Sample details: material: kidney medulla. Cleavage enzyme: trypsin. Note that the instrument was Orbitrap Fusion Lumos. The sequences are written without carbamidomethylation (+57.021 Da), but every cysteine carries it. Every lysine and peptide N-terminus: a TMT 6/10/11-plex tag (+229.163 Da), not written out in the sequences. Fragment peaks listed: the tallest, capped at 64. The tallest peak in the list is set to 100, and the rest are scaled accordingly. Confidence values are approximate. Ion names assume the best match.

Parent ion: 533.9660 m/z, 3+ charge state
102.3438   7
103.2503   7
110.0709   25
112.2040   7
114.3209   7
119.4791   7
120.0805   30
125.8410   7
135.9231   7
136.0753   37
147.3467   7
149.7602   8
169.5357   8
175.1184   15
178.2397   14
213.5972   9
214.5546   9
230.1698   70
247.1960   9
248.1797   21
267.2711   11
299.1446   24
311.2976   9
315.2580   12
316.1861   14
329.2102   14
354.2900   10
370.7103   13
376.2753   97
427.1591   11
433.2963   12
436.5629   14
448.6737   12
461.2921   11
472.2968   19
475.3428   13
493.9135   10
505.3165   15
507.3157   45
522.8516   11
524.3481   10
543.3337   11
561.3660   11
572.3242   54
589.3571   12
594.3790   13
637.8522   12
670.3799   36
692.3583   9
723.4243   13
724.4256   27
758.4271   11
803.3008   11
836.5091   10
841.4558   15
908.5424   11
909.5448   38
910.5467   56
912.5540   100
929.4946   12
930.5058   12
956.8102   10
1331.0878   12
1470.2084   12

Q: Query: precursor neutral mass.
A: Neutral mass = 3 × (m/z − 1.00728) = 1598.876 Da.

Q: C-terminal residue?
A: K, that is, lysine.

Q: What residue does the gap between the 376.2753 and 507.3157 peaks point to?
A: It works out to 131.0404, which fits methionine (M) (residue mass 131.0405).

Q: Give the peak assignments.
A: y1 +K 376.2753, y2 +M 507.3157, y3 +Y 670.3799, y6 +STA 929.4946, b3 +DVQ 572.3242, b5 +VS 758.4271, b7 +TA 930.5058, b6-18 841.4558, Imm-Y 136.0753, intact tag 230.1698

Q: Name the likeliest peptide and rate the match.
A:
1) DVQVSTAYMK: 99%

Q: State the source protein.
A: TPD52 like 2 (TPD52L2, A0ABI7WT49), residues 99 to 108.

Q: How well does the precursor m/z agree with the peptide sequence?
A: With a calculated m/z of 533.9654, the error comes to +1.1 ppm.

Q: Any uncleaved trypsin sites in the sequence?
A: There are none.

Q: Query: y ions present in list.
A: y1, y2, y3 and y6.